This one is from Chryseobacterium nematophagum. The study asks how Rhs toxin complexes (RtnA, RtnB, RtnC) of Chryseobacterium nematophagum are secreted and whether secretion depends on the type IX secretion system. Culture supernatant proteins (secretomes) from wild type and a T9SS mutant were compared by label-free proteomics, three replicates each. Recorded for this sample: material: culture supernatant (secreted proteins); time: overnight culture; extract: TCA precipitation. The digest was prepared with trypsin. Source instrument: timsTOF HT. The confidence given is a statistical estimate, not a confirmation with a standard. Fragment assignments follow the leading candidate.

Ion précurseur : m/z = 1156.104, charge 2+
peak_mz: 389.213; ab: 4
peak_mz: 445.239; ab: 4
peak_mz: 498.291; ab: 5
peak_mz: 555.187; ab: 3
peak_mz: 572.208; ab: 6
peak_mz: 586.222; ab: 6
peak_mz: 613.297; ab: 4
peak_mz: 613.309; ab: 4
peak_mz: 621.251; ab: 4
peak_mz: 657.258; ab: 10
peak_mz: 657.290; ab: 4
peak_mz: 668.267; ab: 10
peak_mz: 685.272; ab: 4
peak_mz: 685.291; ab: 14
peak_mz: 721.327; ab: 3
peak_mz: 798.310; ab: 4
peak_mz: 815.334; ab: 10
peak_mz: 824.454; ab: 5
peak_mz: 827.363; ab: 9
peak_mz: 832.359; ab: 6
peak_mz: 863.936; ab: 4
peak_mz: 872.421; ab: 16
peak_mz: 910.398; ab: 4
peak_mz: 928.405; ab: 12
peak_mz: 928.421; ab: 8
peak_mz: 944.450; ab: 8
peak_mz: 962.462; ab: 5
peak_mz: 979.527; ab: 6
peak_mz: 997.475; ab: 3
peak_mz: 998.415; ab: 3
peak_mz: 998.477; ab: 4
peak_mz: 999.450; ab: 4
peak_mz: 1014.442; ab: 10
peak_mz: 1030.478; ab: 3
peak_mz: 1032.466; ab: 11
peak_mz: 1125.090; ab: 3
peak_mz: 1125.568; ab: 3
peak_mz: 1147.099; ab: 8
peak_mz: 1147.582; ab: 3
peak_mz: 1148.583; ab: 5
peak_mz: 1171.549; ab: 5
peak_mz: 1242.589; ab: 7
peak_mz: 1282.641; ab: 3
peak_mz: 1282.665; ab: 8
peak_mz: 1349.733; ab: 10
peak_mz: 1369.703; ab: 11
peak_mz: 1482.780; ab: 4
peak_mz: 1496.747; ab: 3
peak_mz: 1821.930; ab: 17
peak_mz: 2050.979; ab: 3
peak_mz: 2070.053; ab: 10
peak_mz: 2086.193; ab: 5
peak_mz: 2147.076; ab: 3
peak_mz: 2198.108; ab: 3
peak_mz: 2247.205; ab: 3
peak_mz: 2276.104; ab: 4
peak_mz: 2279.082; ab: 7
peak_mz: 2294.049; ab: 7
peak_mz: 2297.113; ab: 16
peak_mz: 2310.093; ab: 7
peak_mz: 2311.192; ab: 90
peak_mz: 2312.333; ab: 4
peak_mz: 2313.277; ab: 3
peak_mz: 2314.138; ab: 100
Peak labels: y_8 = 824.45; y_13 = 1349.73; y_14 +M(ox) = 1496.75; y_17 +PDL = 1821.93; y_19 +FT = 2070.05; y_20 +Q = 2198.11; b_3 +IQF = 389.21; b_8 = 962.46; b_8-H2O = 944.45; b_20-H2O = 2147.08; prec-H2O++ = 1147.10; prec-NH3++ = 1147.58; prec = 2311.19
Sequence: IQFTPDLM(ox)PSDILGTSVFSVK
Probability correct: 90%
Molecular formula: C105H167N23O33S
Calculated mass: 2310.1817 Da
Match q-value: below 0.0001
Precursor neutral mass: 2310.193 Da